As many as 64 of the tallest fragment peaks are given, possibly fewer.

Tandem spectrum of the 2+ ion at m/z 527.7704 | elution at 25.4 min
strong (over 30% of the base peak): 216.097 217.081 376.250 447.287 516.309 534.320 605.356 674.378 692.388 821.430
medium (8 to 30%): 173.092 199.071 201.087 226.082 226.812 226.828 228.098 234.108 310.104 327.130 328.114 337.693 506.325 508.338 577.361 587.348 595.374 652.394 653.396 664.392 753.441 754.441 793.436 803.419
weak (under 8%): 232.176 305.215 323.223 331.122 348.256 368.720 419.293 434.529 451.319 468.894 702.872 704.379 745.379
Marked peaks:
216.097	y2-H2O
217.081	y2-NH3
234.108	y2
305.215	cleaved tag
331.122	int(SEN)
348.256	a1
376.250	b1
419.293	a2
447.287	b2
506.325	a3
516.309	b3-H2O
534.320	b3
577.361	a4
587.348	b4-H2O
605.356	b4
664.392	a5
674.378	b5-H2O
692.388	b5
793.436	a6
803.419	b6-H2O
821.430	b6
Putative peptide: [+304.2071]-AASASENT
Assignment confidence: 99%
Other possibilities: none in contention
Intensity explained: 73%; Cleavages seen: 6 of 7; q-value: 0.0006; Observed mass: 1053.526 Da; Residues the ladder does not order: N7-T8

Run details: The sample was digested using trypsin. Spectra were acquired on Orbitrap Fusion Lumos.